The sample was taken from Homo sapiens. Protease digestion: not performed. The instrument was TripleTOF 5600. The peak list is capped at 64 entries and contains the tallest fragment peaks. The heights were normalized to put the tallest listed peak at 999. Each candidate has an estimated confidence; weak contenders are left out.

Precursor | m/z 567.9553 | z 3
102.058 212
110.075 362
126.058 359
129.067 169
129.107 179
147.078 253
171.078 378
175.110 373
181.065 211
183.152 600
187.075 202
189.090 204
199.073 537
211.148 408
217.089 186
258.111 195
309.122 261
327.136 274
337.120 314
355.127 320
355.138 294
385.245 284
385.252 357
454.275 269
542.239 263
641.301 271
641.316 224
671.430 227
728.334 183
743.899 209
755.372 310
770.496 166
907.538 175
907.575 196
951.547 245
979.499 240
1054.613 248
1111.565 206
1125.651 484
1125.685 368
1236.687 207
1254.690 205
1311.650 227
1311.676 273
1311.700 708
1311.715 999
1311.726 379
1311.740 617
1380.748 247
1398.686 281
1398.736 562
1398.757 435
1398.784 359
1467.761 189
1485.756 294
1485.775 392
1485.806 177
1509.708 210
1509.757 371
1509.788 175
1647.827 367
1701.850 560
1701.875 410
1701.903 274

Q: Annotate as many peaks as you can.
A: 175.110: y2, 385.245: y4, 671.430: y7, 770.496: y8, 907.538: y9, 454.275: y9++, 1054.613: y10, 1125.651: y11, 1254.690: y12, 1311.700: y13, 1398.736: y14, 1485.775: y15, 217.089: b2, 1236.687: y12-H2O, 1380.748: y14-H2O, 1467.761: y15-H2O, 199.073: b2-H2O, 1509.757: b15-H2O, 755.372: b15-H2O++, 102.058: a1, 189.090: a2, 1701.850: precursor, 258.111: int(GEA), 110.075: imm(H)

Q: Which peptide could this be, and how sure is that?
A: ESSSGEAFHVGKTPIVG (0.99)

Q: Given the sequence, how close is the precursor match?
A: That is an error of +4.2 ppm, since the calculated m/z is 567.9529.